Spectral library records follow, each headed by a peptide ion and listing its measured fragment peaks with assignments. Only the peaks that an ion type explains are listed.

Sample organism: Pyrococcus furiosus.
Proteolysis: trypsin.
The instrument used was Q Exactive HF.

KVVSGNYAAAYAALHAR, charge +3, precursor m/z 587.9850
110.072 [0.149] immonium H
136.076 [1.000] immonium Y
175.119 [0.207] y1
246.155 [0.232] y2
251.150 [0.044] int. LH
306.142 [0.035] int. YAA
358.169 [0.034] int. VSGN
366.189 [0.052] y3-NH3
383.216 [0.151] y3
496.299 [0.180] y4
567.338 [0.224] y5
585.335 [0.156] b6
638.373 [0.312] y6
748.392 [0.170] b7
801.436 [0.351] y7
819.438 [0.073] b8
872.466 [0.233] y8
890.472 [0.043] b9
943.507 [0.262] y9
961.508 [0.077] b10
1014.546 [0.052] y10
Confidence in the match: 0.99

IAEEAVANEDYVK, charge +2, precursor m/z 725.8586
147.113 [0.321] y1
157.134 [0.816] a2
185.129 [1.000] b2
201.087 [0.714] int. AE
330.129 [0.187] int. AEE
409.245 [0.155] y3
430.155 [0.172] int. ANED
767.355 [0.197] y6
838.397 [0.709] y7
1008.505 [0.242] y9
Confidence in the match: 0.99

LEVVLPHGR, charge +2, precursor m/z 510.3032
110.072 [0.239] immonium H
171.149 [0.110] int. VV-CO
175.119 [0.152] y1
199.144 [0.321] int. VV
215.139 [0.641] a2
235.117 [0.094] int. PH
243.134 [0.988] b2
342.202 [0.310] b3
449.228 [0.120] y4-NH3
466.251 [1.000] y4
579.333 [0.487] y5
678.404 [0.352] y6
777.466 [0.401] y7
Confidence in the match: 0.99

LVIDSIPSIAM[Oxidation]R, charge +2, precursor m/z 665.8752
175.119 [0.079] y1
185.165 [0.574] a2
213.160 [0.559] b2
298.140 [0.239] int. IDS-H2O
316.150 [0.223] int. IDS
345.685 [0.078] y6²⁺
626.361 [1.000] y6-CH4SO
690.362 [0.599] y6
803.448 [0.063] y7
826.476 [0.174] y8-CH4SO
890.485 [0.083] y8
941.505 [0.265] y9-CH4SO
1005.506 [0.055] y9
Confidence in the match: 0.99

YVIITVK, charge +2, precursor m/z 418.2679
129.102 [0.060] y1-H2O
130.087 [0.046] y1-NH3
136.076 [1.000] immonium Y
147.113 [0.191] y1
199.181 [0.097] int. II-CO
215.141 [0.024] int. IT
227.176 [0.067] int. II
235.144 [0.581] a2
246.182 [0.086] y2
263.140 [0.050] b2
328.224 [0.132] y6-NH3²⁺
347.229 [0.152] y3
460.313 [0.062] y4
573.397 [0.231] y5
Confidence in the match: 0.99

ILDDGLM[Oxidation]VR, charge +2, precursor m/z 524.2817
175.119 [0.227] y1
199.181 [1.000] a2
227.177 [0.161] b2
274.187 [0.044] y2
357.224 [0.039] y3-CH4SO
527.330 [0.332] y5-CH4SO
591.328 [0.253] y5
642.358 [0.224] y6-CH4SO
706.354 [0.197] y6
757.383 [0.952] y7-CH4SO
803.372 [0.037] y7-H2O
821.383 [0.560] y7
870.468 [0.248] y8-CH4SO
934.465 [0.114] y8
Confidence in the match: 0.99